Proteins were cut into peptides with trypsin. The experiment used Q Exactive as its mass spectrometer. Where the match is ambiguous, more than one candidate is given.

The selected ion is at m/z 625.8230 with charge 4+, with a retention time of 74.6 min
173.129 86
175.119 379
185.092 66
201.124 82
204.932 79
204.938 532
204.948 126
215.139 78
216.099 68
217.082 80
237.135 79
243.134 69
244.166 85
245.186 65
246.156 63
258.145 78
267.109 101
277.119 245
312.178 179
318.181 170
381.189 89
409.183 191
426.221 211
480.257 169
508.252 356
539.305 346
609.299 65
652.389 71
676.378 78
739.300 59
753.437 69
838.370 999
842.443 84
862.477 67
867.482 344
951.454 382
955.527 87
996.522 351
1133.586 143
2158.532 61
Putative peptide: VGDHVTGGDIFGIVHENTLLNHR
Confidence: 99%
Modified residues: none | Error: +0.4 ppm | Bond coverage: 14 of 22 | Measured neutral mass: 2499.263 Da | Residues the ladder does not order: V1-H4, G7-D9, F11-V14
Fragment ions:
* 173.129 = internal-VT-CO
* 175.119 = y1
* 201.124 = internal-VT
* 215.139 = internal-TL
* 216.099 = internal-NT
* 237.135 = internal-HV
* 258.145 = internal-VTG
* 267.109 = internal-HE
* 312.178 = y2
* 318.181 = y5-NH3 2+
* 381.189 = a4
* 409.183 = b4
* 426.221 = y3
* 480.257 = a5
* 508.252 = b5
* 539.305 = y4
* 609.299 = b6
* 652.389 = y5
* 753.437 = y6
* 838.370 = b9
* 867.482 = y7
* 951.454 = b10
* 996.522 = y8
* 1133.586 = y9